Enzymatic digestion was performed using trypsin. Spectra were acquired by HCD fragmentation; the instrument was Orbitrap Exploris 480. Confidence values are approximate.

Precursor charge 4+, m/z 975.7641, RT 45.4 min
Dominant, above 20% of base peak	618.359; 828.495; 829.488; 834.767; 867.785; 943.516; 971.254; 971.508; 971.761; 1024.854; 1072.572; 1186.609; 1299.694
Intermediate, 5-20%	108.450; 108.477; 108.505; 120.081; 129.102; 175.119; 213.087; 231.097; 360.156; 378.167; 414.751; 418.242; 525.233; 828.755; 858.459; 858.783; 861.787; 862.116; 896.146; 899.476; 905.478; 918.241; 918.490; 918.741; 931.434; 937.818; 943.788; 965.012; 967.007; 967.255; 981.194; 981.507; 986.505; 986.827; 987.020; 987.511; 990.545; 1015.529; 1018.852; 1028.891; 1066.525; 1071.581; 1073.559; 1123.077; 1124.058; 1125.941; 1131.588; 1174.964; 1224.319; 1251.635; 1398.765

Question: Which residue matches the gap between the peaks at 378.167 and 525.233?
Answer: They sit 147.066 apart, and that matches phenylalanine (F) (residue mass 147.068).

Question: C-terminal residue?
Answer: That is arginine (R).

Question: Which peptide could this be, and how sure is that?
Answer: ETFFYKDGIVEFVRQLGTNKEVINEDPISISGVR
How sure: 99%
Could also be: none

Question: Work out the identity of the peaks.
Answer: Imm-F 120.081, y1 175.119, b2-H2O 213.087, b2 231.097, b3-H2O 360.156, b3 378.167, y8^2 414.751, y4 418.242, b4 525.233, y6 618.359, y8 828.495, b21^3 834.767, b22^3 867.785, b23^3 905.478, y32^4 918.241, y32^4 iso1 918.490, y32^4 iso2 918.741, b7 931.434, y9 943.516, precursor-H2O^4 971.254, precursor-NH3^4 971.508, precursor-NH3^4 iso1 971.761, b25^3 986.505, b16^2 987.020, y27^3 990.545, b17^2 1015.529, b26^3 1024.854, y28^3 1028.891, y29^3 1071.581, y10 1072.572, b19^2 1123.077, y30^3 1125.941, y31^3 1174.964, y11 1186.609, b21^2 1251.635, y12 1299.694, y13 1398.765